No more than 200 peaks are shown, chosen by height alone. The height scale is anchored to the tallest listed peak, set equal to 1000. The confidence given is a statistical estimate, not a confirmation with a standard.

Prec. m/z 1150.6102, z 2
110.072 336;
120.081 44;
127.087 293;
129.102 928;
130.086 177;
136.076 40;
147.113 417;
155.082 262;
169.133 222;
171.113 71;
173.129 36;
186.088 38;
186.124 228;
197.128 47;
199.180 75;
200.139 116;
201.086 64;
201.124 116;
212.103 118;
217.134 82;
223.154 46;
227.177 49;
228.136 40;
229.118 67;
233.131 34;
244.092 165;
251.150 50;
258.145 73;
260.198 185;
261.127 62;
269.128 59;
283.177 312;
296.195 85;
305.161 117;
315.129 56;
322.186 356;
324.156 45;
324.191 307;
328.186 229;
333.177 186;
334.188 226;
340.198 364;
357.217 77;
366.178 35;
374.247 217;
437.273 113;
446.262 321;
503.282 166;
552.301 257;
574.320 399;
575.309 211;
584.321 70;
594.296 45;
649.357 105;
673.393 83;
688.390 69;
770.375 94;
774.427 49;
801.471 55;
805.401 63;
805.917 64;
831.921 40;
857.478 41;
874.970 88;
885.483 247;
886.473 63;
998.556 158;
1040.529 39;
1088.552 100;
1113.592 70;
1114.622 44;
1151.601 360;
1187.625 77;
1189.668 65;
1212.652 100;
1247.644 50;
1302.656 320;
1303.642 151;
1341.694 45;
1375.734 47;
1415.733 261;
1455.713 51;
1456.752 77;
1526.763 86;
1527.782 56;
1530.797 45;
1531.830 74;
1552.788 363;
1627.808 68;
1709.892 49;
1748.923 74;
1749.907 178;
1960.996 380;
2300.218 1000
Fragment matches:
H immonium: 110.072
y1-H2O: 129.102
y1-NH3: 130.086
y1: 147.113
a2: 197.128
y2: 260.198
a3: 296.195
internal-ENA: 315.129
b3: 324.191
internal-VLD: 328.186
internal-PVH: 334.188
y3-NH3: 357.217
internal-HID: 366.178
y3: 374.247
b4: 437.273
y4: 503.282
b5: 552.301
y5: 574.320
b6: 649.357
y6: 673.393
y7: 774.427
b15-H2O^2: 805.401
b15-NH3^2: 805.917
y16^2: 874.970
b8: 885.483
b9: 998.556
y10: 1088.552
b10: 1113.592
y11: 1187.625
b11: 1212.652
y12: 1302.656
b12: 1341.694
y13: 1415.733
b14: 1526.763
y14: 1552.788
b15: 1627.808
b16-NH3: 1709.892
y16: 1748.923
prec: 2300.218
Peptide candidates:
1. [Gln->pyro-Glu]-QLVLDPVHIDVENATVAENIK: 0.99
Modified residues: cyclisation to pyroglutamate on the N-terminus | Chemical formula: C102H166N26O34 | Monoisotopic mass: 2299.2060 Da | Matched intensity: 54% | Backbone bonds with an ion: 17 of 20 | Stretches of unproven order: Q1-V3, N13-A14

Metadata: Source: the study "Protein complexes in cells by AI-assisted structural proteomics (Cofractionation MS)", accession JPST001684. The sample was taken from Bacillus subtilis subsp. subtilis str. 168. Sample conditions: strain: 168. Enzyme: trypsin. Run on Q Exactive.